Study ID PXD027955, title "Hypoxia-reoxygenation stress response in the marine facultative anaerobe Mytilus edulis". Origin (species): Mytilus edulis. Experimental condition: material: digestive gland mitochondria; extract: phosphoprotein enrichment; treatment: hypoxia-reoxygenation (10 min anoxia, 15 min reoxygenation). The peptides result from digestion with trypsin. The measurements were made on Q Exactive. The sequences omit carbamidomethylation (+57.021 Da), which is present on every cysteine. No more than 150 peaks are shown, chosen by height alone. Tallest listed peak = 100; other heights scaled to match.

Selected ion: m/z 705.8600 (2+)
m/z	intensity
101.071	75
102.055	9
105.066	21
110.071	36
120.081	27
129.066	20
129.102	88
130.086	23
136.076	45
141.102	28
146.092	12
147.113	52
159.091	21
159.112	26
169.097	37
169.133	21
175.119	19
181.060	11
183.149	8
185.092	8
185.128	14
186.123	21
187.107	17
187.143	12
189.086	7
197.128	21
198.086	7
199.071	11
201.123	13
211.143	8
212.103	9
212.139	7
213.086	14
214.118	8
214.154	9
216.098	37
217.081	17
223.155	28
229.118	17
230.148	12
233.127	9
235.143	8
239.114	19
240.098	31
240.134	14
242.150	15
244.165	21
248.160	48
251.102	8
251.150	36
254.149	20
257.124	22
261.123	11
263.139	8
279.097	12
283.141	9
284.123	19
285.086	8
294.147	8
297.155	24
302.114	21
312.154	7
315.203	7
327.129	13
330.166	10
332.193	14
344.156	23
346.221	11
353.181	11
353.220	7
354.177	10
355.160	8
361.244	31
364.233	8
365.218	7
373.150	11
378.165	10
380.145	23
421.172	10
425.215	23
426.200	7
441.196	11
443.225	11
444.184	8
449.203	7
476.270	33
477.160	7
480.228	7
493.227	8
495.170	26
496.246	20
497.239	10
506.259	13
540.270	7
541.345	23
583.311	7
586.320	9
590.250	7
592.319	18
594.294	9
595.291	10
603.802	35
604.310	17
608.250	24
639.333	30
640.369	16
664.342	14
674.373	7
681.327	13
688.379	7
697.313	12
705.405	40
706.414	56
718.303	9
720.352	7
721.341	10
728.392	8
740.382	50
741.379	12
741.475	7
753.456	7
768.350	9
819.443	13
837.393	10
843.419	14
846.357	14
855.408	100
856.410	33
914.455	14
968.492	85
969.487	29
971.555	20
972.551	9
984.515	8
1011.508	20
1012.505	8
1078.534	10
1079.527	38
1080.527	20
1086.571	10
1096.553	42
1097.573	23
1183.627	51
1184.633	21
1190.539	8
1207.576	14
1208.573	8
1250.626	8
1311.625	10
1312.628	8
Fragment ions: 147.11 y1; 248.16 y2; 361.24 y3; 476.27 y4; 639.33 y5; 740.38 y6; 855.41 y7; 968.49 y8; 1096.55 y9; 187.11 b2; 443.23 b4; 129.10 y1-H2O; 130.09 y1-NH3; 230.15 y2-H2O; 837.39 y7-H2O; 1078.53 y9-H2O; 1079.53 y9-NH3; 540.27 y9-NH3++; 1207.58 y10-NH3; 603.80 y10-H2O++; 169.10 b2-H2O; 297.16 b3-H2O; 425.22 b4-H2O; 426.20 b4-NH3; 159.11 a2; 312.15 internal LDT-H2O; 330.17 internal LDT; 344.16 internal SQQ; 380.15 internal DTY; 493.23 internal LDTY; 495.17 internal DTYD; 101.07 imm(Q); 136.08 imm(Y); 741.38 y6 M+1; 856.41 y7 M+1; 969.49 y8 M+1; 1080.53 y9-NH3 M+1; 1208.57 y10-NH3 M+1
Proposed peptides:
  VSQQLDTYDITK (99%)
Modified residues: none; Elemental formula: C61H99N15O23; Calculated mass: 1409.7038 Da; Share of listed intensity explained: 42%; Source protein: PTPRN (MEDL_47293, A0A8S3TLW6); Measured neutral mass: 1409.705 Da; Residues whose order the peaks leave open: V1-S2